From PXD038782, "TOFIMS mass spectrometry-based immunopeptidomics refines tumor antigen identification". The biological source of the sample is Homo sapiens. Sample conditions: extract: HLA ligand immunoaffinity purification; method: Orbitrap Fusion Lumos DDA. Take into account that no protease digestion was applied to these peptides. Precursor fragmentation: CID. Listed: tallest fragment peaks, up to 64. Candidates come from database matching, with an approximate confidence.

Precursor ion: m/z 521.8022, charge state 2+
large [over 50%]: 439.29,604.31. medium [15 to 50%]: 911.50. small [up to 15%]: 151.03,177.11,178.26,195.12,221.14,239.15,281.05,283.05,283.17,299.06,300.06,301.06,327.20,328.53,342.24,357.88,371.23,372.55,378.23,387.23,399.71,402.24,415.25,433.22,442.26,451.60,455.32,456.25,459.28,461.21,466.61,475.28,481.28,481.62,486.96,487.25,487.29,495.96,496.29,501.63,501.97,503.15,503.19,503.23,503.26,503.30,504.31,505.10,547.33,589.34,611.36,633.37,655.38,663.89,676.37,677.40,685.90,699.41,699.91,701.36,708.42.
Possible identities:
1) YPFPVPPLL	highly likely
Mods: none | Formula: C55H79N9O11 | Monoisotopic mass: 1041.5899 Da | Matched intensity: 51% | Cleavages seen: 3 of 8 | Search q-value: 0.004 | From protein: Double-stranded RNA-binding protein Staufen homolog 1 (STAU1, O95793) | Location: 118-126 | Organism: Homo sapiens | Stretches of unproven order: Y1-V5, P7-L8
Peak labels:
y3+: 342.24
y4+: 439.29
b5+: 604.31
b6+: 701.36
b8+: 911.50